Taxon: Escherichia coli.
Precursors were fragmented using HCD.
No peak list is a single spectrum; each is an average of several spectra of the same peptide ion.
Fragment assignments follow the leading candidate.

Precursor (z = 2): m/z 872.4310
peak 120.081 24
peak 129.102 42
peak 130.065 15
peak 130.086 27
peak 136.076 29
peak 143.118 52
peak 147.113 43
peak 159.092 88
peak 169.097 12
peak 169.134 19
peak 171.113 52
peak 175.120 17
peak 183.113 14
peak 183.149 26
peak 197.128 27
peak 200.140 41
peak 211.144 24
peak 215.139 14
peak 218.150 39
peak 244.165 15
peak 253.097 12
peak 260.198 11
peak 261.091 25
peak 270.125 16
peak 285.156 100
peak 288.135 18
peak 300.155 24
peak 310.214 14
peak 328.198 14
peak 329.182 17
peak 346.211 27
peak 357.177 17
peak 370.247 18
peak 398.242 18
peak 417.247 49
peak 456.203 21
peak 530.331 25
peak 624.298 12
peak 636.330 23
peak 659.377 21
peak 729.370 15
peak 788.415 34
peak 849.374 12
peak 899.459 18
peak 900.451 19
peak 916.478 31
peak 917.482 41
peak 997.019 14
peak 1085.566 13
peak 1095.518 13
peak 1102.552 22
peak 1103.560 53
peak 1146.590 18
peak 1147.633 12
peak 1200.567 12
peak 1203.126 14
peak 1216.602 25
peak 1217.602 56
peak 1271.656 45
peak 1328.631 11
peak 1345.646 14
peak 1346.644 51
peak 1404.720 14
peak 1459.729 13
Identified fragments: y1 (147.113), y2 (218.150), y3 (346.211), y4 (417.247), y5 (530.331), y6 (659.377), y7 (788.415), y8 (916.478), y9 (1102.552), y10 (1217.602), y11 (1346.644), y12 (1459.729), b2 (171.113), b3 (285.156), b4 (398.242), y1-H2O (129.102), y1-NH3 (130.086), y2-H2O (200.140), y3-H2O (328.198), y3-NH3 (329.182), y8-NH3 (899.459), y10-NH3 (1200.567), y11-H2O (1328.631), b6-H2O (624.298), a2 (143.118), a4 (370.247), int NLE (357.177), imm(W) (159.092), y8-NH3 iso1 (900.451)
Top hit: GLNLEN[Deamidated]WQEELAQAK
How sure: 0.99
Runners-up: none in contention
Monoisotopic mass: 1742.8475 Da | Explained intensity: 58% | Bond coverage: 13 of 14 | Source protein: Bifunctional aspartokinase/homoserine dehydrogenase 1 (thrA, P00561) | Residues whose order the peaks leave open: G1-L2